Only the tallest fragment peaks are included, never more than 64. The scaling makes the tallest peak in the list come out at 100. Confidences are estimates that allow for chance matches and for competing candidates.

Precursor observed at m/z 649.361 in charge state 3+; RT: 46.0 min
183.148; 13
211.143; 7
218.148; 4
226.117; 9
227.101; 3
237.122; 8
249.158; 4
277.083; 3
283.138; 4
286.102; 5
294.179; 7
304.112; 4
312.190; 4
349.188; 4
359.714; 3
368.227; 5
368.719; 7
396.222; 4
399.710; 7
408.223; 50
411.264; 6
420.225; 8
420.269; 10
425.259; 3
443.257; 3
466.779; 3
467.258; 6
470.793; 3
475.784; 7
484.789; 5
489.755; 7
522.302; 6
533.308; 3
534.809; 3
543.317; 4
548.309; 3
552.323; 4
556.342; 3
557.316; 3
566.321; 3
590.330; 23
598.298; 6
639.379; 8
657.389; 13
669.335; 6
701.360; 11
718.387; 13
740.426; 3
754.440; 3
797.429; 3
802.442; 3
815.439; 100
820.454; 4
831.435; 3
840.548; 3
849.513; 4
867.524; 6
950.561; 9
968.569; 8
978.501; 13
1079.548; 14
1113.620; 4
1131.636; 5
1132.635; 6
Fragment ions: {"218.148": "y2 +AK", "349.188": "y3 +M", "420.225": "y4 +A", "533.308": "y5 +L", "590.330": "y6 +G", "718.387": "y7 +Q", "815.439": "y8 +P", "408.223": "y8²⁺", "978.501": "y9 +Y", "489.755": "y9²⁺", "1079.548": "y10 +T", "443.257": "b3 +EK[Carbamidomethyl]K", "556.342": "b4 +L", "657.389": "b5 +T", "754.440": "b6 +P", "867.524": "b7 +I", "968.569": "b8 +T", "484.789": "b8²⁺", "1131.636": "b9 +Y", "566.321": "b9²⁺", "701.360": "y7-NH3", "399.710": "y8-NH3²⁺", "639.379": "b5-H2O", "368.719": "b6-H2O²⁺", "849.513": "b7-H2O", "425.259": "b7-H2O²⁺", "950.561": "b8-H2O", "475.784": "b8-H2O²⁺", "1113.620": "b9-H2O", "557.316": "b9-H2O²⁺", "183.148": "internal-PI-CO", "211.143": "internal-PI", "226.117": "internal-PQ", "283.138": "internal-PQG", "294.179": "internal-LTP-H2O", "312.190": "internal-LTP", "396.222": "internal-PQGL", "467.258": "internal-PQGLA", "598.298": "internal-PQGLAM", "1132.635": "b9 isotope"}
ID: EK[Carbamidomethyl]KLTPITYPQGLAMAK, very weak, 25%; EKK[Carbamidomethyl]LTPITYPQGLAMAK, very weak, 25%; [Carbamidomethyl]-EKKLTPITYPQGLAMAK, very weak, 15%; something else, very weak, 35%

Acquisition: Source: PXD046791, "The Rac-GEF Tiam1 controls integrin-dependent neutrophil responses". Sample: Mus musculus. Sample details: material: neutrophils; treatment: fMLP; bait GST-Rac1-G15A; extract: GST-Rac1-G15A pull-down, high-pH reversed-phase fractions. The protease used was trypsin. These are HCD spectra acquired on Orbitrap Fusion Lumos.